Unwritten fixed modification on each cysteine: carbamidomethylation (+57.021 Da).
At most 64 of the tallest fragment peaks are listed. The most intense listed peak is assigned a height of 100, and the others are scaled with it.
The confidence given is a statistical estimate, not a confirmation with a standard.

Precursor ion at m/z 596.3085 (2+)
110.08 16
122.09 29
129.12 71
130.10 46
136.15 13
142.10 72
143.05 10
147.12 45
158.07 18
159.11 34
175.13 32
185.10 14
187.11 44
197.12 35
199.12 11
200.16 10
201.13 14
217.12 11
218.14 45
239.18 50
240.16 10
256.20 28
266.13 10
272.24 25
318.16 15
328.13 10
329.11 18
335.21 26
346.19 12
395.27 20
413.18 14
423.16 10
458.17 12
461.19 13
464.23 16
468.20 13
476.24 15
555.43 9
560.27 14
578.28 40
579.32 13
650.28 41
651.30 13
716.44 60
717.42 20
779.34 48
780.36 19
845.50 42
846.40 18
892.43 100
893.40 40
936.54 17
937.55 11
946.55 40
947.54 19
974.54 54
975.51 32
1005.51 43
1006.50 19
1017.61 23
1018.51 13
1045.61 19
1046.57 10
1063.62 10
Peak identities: 129.12 is y1-H2O | 716.44 is b6 | 974.54 is b8 | 239.18 is b2-NH3 | 218.14 is y2 | 147.12 is y1 | 845.50 is b7 | 975.51 is b8 13C | 256.20 is b2 | 335.21 is b3-H2O | 717.42 is b6 13C | 1045.61 is b9 | 846.40 is b7 13C | 936.54 is y8 | 476.24 is y4 | 201.13 is y2-NH3 | 937.55 is y8 13C | 1046.57 is b9 13C
Rank 1: VRPFTDEEAK - 0.99
Formula: C52H82N14O18; Calculated monoisotopic mass: 1190.5932 Da; Precursor error: +7.8 ppm; Bonds covered: 5 of 9; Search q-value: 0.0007; Species: Trypanosoma brucei; Neutral mass: 1190.602 Da; Order not shown by the fragments: V1-R2, P3-D6

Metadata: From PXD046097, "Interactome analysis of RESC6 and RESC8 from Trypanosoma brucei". Sample source (organism): Trypanosoma brucei. Conditions of this sample: strain: procyclic form 29-13; material: mitochondrial extract; extract: streptavidin pulldown of biotinylated proteins; genotype: parental (no TurboID). Protein cleavage by trypsin. Tandem mass spectra were obtained on Orbitrap Fusion Lumos by means of HCD fragmentation. MS2 resolution: low (0.5 m/z tolerance).